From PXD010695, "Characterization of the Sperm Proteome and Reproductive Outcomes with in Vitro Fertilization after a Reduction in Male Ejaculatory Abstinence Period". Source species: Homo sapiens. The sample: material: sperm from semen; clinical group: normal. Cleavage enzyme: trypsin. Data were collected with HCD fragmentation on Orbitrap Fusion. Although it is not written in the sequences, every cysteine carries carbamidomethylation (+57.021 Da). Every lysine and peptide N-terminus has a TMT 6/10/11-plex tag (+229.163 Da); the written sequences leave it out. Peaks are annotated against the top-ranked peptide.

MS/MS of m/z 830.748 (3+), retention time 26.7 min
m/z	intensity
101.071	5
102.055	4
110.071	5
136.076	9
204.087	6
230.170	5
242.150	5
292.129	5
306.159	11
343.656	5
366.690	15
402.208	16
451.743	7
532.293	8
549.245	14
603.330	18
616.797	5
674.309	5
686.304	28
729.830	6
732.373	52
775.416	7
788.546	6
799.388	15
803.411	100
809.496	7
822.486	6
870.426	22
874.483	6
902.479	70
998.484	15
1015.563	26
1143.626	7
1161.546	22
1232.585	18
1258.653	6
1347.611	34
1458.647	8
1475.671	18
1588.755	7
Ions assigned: [(101.071, "imm(Q)"), (102.055, "imm(E)"), (110.071, "imm(H)"), (136.076, "imm(Y)"), (230.170, "intact tag"), (242.150, "int. LQ"), (292.129, "int. YQ"), (306.159, "y2"), (343.656, "y5++"), (532.293, "b4"), (549.245, "y4"), (603.330, "b5"), (616.797, "y10++"), (674.309, "y11++"), (686.304, "y5"), (729.830, "y12-NH3++"), (732.373, "b6"), (775.416, "a7"), (799.388, "y6"), (803.411, "b7"), (870.426, "y7"), (874.483, "a8"), (902.479, "b8"), (998.484, "y8"), (1015.563, "b9"), (1143.626, "b10"), (1161.546, "y9"), (1232.585, "y10"), (1258.653, "b11"), (1347.611, "y11"), (1458.647, "y12-NH3"), (1475.671, "y12"), (1588.755, "y13")]
Ranking:
1) GTGSAEAVLQN(+0.98)AYQAIHNEMR (firm, 99%)
Modified residues: deamidation on N11
Elemental formula: C102[13C]4H169N30[15N]O36S
Theoretical neutral mass: 2489.2172 Da
Bonds covered: 15 of 20
Protein: A-kinase anchor protein 3 (AKAP3, O75969)
Order taken from the database: G1-S4, N18-E19, M20-R21